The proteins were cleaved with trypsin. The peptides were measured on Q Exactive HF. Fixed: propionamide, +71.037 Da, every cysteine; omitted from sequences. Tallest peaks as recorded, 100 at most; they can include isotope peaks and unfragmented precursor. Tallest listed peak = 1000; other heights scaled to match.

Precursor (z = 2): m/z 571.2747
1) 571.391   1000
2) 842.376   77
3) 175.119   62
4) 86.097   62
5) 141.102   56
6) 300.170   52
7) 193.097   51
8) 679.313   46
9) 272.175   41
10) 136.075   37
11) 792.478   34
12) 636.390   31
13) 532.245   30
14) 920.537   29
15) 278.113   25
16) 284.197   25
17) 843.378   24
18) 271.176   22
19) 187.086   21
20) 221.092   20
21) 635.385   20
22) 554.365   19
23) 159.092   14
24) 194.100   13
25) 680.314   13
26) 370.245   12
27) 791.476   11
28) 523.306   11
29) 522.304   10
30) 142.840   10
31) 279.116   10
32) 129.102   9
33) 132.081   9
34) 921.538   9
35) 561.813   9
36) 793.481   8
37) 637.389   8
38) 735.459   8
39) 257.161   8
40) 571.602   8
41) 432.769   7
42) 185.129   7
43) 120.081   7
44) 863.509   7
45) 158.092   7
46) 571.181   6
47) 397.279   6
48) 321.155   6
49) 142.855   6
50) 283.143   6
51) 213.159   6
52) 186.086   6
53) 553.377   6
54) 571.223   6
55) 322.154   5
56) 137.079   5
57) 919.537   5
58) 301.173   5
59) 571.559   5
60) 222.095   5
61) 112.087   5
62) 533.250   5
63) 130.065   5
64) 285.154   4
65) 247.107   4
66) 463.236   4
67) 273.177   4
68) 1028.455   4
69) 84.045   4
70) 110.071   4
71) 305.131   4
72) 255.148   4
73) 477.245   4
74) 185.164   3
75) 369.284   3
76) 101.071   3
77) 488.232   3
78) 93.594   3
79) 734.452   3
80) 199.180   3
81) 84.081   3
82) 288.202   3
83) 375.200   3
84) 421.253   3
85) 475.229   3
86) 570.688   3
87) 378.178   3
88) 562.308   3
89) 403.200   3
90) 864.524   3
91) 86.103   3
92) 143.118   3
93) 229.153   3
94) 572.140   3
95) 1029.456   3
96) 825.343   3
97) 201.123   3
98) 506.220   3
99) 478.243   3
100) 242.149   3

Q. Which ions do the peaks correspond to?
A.
84.045 → imm(E-H2O)
86.097 → imm(L/I)
112.087 → imm(R-NH3)
120.081 → imm(F)
136.075 → imm(Y)
137.079 → imm(Y) isotope
158.092 → y1-NH3
159.092 → imm(W)
175.119 → y1
272.175 → a2
273.177 → a2 isotope
300.170 → b2
301.173 → b2 isotope
463.236 → b3
475.229 → y4
506.220 → y8-NH3^2+
532.245 → y5
533.250 → y5 isotope
679.313 → y6
680.314 → y6 isotope
825.343 → y7-NH3
842.376 → y7
843.378 → y7 isotope
1028.455 → y8
1029.456 → y8 isotope

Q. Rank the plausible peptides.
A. LWYFGGNER (high, 99%)
Probable co-eluting peptide: GYGAGVITVFR, 2+, precursor 570.31. Ions: b2 221.092, b3 278.113, y3 421.253, y4 522.304, y5 635.385, y6 734.452, y7 791.476, y9 919.537